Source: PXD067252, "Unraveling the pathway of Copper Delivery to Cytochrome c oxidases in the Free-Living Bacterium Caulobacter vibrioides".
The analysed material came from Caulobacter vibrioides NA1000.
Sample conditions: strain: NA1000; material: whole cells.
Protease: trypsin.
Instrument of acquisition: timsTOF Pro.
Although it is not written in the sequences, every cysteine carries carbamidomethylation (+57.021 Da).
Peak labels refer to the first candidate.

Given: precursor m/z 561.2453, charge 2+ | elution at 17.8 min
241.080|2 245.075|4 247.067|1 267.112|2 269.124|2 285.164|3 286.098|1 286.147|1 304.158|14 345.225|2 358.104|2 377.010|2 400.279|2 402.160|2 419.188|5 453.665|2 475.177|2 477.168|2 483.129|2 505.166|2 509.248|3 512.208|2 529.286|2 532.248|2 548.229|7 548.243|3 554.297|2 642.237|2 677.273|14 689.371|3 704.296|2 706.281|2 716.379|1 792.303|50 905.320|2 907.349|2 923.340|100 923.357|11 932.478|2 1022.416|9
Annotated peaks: 245.075 [DE internal] | 286.147 [y2-H2O] | 304.158 [y2] | 402.160 [y3-NH3] | 419.188 [y3] | 453.665 [y7-NH3 2+] | 548.229 [y4] | 677.273 [y5] | 792.303 [y6] | 905.320 [y7-H2O] | 923.340 [y7] | 1022.416 [y8]
Top candidate: VVMDEEDER
Reliability: confident, 99%
PTMs: none
Formula: C44H72N12O20S
Calculated monoisotopic mass: 1120.4707 Da
Mass error: +4.8 ppm
Explained intensity: 77%
Bonds covered: 7 of 8
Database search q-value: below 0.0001
Protein: Transcription termination/antitermination protein NusA (nusA, A0A0H3C3M7)
Protein positions: 305-313